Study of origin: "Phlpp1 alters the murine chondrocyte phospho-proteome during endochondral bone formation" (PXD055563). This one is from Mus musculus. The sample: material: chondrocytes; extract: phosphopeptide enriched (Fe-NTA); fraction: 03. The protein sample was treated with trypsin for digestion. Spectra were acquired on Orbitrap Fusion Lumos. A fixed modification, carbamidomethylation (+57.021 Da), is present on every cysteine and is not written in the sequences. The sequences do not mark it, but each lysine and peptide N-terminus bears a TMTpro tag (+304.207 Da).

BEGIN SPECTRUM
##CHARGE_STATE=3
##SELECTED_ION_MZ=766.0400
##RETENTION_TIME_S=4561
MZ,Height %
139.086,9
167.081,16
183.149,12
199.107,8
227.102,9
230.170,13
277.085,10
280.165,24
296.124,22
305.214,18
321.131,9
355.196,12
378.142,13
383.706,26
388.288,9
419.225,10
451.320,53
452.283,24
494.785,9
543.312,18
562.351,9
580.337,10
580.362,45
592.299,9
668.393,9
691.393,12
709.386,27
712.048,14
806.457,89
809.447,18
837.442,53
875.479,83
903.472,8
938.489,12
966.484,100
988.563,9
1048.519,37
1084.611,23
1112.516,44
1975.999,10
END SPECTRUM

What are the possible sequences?
1. FQEGAEM[Oxidation]PLS[Phospho]PEEK, probability 99%

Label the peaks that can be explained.
199.11 is internal-PE-CO | 227.10 is internal-PE | 277.09 is internal-EM[Oxidation] | 305.21 is tag ion | 378.14 is internal-PLS[Phospho] | 451.32 is y1 | 452.28 is b1 | 494.79 is y6-H3PO4++ | 543.31 is y7-H3PO4++ | 562.35 is y2-H2O | 580.34 is b2 | 580.36 is y2 | 592.30 is y7++ | 691.39 is y3-H2O | 709.39 is b3 | 806.46 is y4 | 809.45 is a5 | 837.44 is b5 | 875.48 is y5-H3PO4 | 938.49 is a6 | 966.48 is b6 | 988.56 is y6-H3PO4

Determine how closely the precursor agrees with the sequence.
We calculate m/z 766.0403, so the error is -0.4 ppm.

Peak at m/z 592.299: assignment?
m/z 592.299 is y7++: the last 7 residues (PLSPEEK), charge 2+.

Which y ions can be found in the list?
y1, y2, y4 and y7.

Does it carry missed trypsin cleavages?
None were missed.